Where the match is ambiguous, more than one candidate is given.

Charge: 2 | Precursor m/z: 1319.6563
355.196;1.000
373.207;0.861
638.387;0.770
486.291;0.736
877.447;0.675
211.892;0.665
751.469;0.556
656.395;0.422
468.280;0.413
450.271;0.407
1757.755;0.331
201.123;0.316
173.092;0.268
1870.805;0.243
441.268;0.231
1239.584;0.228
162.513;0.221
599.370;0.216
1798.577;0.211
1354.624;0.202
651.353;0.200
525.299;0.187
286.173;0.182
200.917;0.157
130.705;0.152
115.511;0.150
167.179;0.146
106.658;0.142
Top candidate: TAISLLGLLDSEADTM[+15.9949]NPEANYRK (confidence 90%)
PTMs: oxidation on M16
Monoisotopic mass: 2637.2956 Da
Error: +0.9 ppm
Share of listed intensity explained: 68%
Bonds covered: 10 of 23
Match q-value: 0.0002
Taxon: Bacillus subtilis
Measured neutral mass: 2637.298 Da
Order not fixed by the main ion series: T1-A2, L8-A13, T15-N17, P18-E19, A20-K24
Peak identities:
* 651.353 = y5
* 877.447 = y7
* 1239.584 = y10
* 1354.624 = y11
* 173.092 = b2
* 286.173 = b3
* 373.207 = b4
* 486.291 = b5
* 599.370 = b6
* 656.395 = b7
* 355.196 = b4-H2O
* 468.280 = b5-H2O
* 638.387 = b7-H2O
* 751.469 = b8-H2O
* 201.123 = int. IS

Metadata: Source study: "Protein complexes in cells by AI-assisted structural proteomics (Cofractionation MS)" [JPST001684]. Sample species: Bacillus subtilis subsp. subtilis str. 168. The sample: strain: 168. The protease here was trypsin. Analysis was carried out on Q Exactive.